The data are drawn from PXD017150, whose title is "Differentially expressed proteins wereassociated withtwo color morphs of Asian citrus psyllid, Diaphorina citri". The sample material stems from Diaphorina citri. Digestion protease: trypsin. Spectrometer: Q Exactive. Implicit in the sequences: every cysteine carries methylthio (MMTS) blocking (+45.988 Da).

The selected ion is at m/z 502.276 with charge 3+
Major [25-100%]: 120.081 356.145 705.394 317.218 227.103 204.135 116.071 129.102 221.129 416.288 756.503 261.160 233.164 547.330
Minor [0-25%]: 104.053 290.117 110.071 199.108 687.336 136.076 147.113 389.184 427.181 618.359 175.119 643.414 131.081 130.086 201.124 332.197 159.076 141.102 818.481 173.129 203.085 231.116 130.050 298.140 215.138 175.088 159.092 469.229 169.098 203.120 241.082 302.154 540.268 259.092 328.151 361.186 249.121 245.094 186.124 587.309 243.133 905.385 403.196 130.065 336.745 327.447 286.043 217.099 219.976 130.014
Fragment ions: 104.053 is immonium M, 120.081 is immonium F, 129.102 is y1-H2O, 130.086 is y1-NH3, 131.081 is internal SA-CO, 141.102 is internal AP-CO, 147.113 is y1, 159.076 is internal SA, 169.098 is internal AP, 173.129 is internal IS-CO, 175.088 is internal AM-CO, 186.124 is y2-H2O, 199.108 is internal PE-CO, 201.124 is internal IS, 203.085 is internal AM, 203.120 is internal MV-CO, 204.135 is y2, 215.138 is internal EI-CO, 227.103 is internal PE, 231.116 is internal MV, 233.164 is a2, 241.082 is internal EE-H2O, 243.133 is internal EI, 259.092 is internal EE, 261.160 is b2, 290.117 is internal SAM, 298.140 is internal APE, 302.154 is internal AMV, 317.218 is y3, 332.197 is b3, 356.145 is internal PEE, 389.184 is internal SAMV, 416.288 is y4, 427.181 is internal APEE, 469.229 is internal PEEI, 547.330 is y5, 587.309 is y11 2+, 618.359 is y6, 687.336 is b6, 705.394 is y7, 818.481 is y8
Top hit: IFAPEEISAMVLGK - 99%
Share of listed intensity explained: 77%
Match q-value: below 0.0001
Source protein: LOW QUALITY PROTEIN: endoplasmic reticulum chaperone BiP-like (LOC103513817, A0A1S3D8X3)
Species: Diaphorina citri